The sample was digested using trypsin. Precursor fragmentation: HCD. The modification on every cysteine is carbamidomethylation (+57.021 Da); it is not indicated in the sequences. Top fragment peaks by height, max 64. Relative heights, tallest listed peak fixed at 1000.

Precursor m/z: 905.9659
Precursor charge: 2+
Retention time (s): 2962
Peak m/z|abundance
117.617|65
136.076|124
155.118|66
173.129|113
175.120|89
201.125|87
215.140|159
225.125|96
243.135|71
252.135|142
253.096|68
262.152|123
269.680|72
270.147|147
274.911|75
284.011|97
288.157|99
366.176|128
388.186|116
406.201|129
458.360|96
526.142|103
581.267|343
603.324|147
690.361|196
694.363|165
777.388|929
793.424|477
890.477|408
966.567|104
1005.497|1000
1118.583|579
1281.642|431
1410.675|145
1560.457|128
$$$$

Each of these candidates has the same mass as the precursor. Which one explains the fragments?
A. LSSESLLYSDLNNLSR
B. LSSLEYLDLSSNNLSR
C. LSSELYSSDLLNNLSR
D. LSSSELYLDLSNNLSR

Which one? B, LSSLEYLDLSSNNLSR. Matching b and y ions: 5 for A, 11 for B, 7 for C and 6 for D.

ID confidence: 99%
Ion assignments: Imm-Y = 136.08, a2 = 173.13, y1 = 175.12, b2 = 201.13, int(LE-CO) = 215.14, int(LE-H2O) = 225.13, int(LE) = 243.14, y2 = 262.15, b3-H2O = 270.15, b3 = 288.16, int(LEY-H2O) = 388.19, int(LEY) = 406.20, y5 = 603.32, y6 = 690.36, y7 = 777.39, y8 = 890.48, y9 = 1005.50, y10 = 1118.58, y11 = 1281.64